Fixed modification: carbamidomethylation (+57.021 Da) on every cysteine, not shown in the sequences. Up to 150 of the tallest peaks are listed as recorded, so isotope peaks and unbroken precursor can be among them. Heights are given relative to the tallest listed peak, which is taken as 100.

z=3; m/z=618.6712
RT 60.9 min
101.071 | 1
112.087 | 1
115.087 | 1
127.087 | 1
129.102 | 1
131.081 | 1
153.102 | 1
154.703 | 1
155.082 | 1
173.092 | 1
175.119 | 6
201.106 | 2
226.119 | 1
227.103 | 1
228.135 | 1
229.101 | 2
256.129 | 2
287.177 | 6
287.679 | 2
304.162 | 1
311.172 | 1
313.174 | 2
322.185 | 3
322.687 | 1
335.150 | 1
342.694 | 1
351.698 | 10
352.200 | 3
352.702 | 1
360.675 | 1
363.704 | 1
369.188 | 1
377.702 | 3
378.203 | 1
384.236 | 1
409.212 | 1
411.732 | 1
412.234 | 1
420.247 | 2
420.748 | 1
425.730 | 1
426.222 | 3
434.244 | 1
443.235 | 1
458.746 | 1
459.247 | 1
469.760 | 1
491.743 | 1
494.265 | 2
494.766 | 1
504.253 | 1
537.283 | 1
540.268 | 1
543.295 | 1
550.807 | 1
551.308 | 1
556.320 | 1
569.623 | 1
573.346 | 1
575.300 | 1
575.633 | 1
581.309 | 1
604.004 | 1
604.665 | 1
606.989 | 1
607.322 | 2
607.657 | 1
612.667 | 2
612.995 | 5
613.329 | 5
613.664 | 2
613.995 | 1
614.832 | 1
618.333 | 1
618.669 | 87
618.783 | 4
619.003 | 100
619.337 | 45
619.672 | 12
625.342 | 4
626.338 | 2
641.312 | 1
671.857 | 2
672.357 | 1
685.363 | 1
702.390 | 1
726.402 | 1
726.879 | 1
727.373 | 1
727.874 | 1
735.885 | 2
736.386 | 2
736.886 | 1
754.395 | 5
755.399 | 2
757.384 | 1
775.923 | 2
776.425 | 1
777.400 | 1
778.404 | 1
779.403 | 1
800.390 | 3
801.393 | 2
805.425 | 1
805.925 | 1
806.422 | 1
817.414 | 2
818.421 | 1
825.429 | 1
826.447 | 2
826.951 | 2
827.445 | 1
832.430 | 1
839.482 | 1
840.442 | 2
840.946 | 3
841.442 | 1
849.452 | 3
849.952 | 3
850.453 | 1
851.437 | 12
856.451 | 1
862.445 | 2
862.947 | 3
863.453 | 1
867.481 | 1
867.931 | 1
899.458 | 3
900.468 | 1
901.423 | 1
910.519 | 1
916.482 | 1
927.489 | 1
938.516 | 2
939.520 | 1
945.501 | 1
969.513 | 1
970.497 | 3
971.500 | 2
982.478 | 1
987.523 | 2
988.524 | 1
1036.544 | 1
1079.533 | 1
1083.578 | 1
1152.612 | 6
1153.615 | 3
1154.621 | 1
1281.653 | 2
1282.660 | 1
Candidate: LNRQNQIAVDEIRER (99%)
Chemical formula: C76H132N28O26 | Calculated monoisotopic mass: 1852.9868 Da | Precursor mass error: +2.7 ppm | Cleavages seen: 12 of 14 | Organism: Homo sapiens | Order not fixed by the main ion series: L1-N2, I12-R13
Labelled peaks:
101.071: imm Q
112.087: imm R-NH3
175.119: y1
228.135: b2
287.177: y4 2+
287.679: y4 2+ isotope
304.162: y2
342.694: y5-H2O 2+
351.698: y5 2+
352.200: y5 2+ isotope
352.702: y5 2+ 2nd isotope
369.188: b6-NH3 2+
377.702: b6 2+
378.203: b6 2+ isotope
384.236: b3
409.212: y6 2+
425.730: b7-NH3 2+
434.244: b7 2+
443.235: y3-NH3
458.746: y7 2+
459.247: y7 2+ isotope
469.760: b8 2+
494.265: y8 2+
494.766: y8 2+ isotope
550.807: y9 2+
551.308: y9 2+ isotope
556.320: y4-NH3
573.346: y4
612.667: p-H2O 3+
612.995: p-NH3 3+
613.329: p-NH3 3+ isotope
613.664: p-NH3 3+ 2nd isotope
613.995: p-NH3 3+ 3rd isotope
614.832: y10 2+
618.669: p 3+
619.003: p 3+ isotope
619.337: p 3+ 2nd isotope
619.672: p 3+ 3rd isotope
671.857: y11 2+
672.357: y11 2+ isotope
685.363: y5-NH3
702.390: y5
726.402: a6
726.879: y12-H2O 2+
727.373: y12-NH3 2+
727.874: y12-NH3 2+ isotope
735.885: y12 2+
736.386: y12 2+ isotope
736.886: y12 2+ 2nd isotope
754.395: b6
755.399: b6 isotope
775.923: b13 2+
776.425: b13 2+ isotope
800.390: y6-NH3
801.393: y6-NH3 isotope
805.425: y13-NH3 2+
805.925: y13-NH3 2+ isotope
806.422: y13-NH3 2+ 2nd isotope
817.414: y6
818.421: y6 isotope
839.482: a7
840.442: b14 2+
840.946: b14 2+ isotope
841.442: b14 2+ 2nd isotope
862.445: y14-NH3 2+
862.947: y14-NH3 2+ isotope
863.453: y14-NH3 2+ 2nd isotope
867.481: b7
899.458: y7-NH3
900.468: y7-NH3 isotope
910.519: a8
916.482: y7
938.516: b8
939.520: b8 isotope
969.513: y8-H2O
970.497: y8-NH3
971.500: y8-NH3 isotope
987.523: y8
988.524: y8 isotope
1083.578: y9-NH3
1152.612: b10
1153.615: b10 isotope
1154.621: b10 2nd isotope
1281.653: b11
1282.660: b11 isotope

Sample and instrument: Species sampled: Homo sapiens. Proteolytic enzyme: trypsin. Which fragmentation method? HCD.